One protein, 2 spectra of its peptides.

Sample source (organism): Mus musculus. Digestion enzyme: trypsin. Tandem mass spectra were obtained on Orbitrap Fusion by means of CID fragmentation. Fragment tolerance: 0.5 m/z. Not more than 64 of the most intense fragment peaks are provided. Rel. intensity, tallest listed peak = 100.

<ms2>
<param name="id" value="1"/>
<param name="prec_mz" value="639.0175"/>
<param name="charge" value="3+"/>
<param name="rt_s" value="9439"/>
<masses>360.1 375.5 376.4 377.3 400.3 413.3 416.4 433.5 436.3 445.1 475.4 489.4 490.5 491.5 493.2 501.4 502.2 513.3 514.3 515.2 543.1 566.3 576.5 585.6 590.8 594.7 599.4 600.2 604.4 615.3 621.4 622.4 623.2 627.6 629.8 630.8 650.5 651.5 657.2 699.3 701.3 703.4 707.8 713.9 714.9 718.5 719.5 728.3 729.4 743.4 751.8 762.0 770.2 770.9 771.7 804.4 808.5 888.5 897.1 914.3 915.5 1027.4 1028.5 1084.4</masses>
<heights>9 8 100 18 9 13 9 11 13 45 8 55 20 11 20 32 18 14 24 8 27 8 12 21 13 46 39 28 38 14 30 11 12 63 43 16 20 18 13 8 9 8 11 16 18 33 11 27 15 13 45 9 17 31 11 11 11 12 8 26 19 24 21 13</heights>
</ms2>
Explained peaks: 376.4 is y1; 489.4 is y2; 604.4 is y3; 718.5 is y4; 416.4 is y5 2+; 888.5 is y6; 445.1 is y6 2+; 501.4 is y7 2+; 594.7 is y8 2+; 615.3 is b5; 728.3 is b6; 914.3 is b7; 1027.4 is b8; 514.3 is b8 2+; 1084.4 is b9; 599.4 is b10 2+; 713.9 is b12 2+; 770.9 is b13 2+; 377.3 is y1 13C; 490.5 is y2 13C; 719.5 is y4 13C; 729.4 is b6 13C; 915.5 is b7 13C
Possible identities:
1) QEVEELWIGLNDLK(tmt): 99%

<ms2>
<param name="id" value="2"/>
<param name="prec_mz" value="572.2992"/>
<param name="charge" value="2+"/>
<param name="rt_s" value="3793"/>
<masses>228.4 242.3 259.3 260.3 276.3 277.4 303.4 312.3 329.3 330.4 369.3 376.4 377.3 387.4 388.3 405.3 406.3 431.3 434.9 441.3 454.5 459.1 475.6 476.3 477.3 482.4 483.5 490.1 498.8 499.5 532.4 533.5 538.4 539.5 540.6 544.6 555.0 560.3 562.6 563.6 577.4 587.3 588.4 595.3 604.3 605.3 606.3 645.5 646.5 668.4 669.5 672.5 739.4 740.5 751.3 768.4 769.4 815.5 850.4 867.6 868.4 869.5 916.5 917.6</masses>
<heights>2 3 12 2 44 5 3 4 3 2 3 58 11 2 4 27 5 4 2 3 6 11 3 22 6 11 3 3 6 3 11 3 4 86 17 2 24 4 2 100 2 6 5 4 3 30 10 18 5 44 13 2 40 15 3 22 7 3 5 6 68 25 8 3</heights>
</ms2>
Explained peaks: 376.4 is y1; 539.5 is y2; 668.4 is y3; 739.4 is y4; 868.4 is y5; 276.3 is b2; 405.3 is b3; 476.3 is b4; 605.3 is b5; 768.4 is b6; 850.4 is y5-H2O; 259.3 is b2-NH3; 387.4 is b3-H2O; 388.3 is b3-NH3; 587.3 is b5-H2O; 751.3 is b6-NH3; 563.6 is parent-H2O 2+; 406.3 is b3 13C; 477.3 is b4 13C; 540.6 is y2 13C; 606.3 is b5 13C; 669.5 is y3 13C; 740.5 is y4 13C; 769.4 is b6 13C; 869.5 is y5 13C
Possible identities:
1) FQEAEYK(tmt): 99%

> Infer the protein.
C-type mannose receptor 2 (Mrc2, Q64449).

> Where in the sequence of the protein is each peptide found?
QEVEELWIGLNDLK (434-447), FQEAEYK (831-837).

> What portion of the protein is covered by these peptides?
The covered part amounts to 21 of 1479 residues (1%).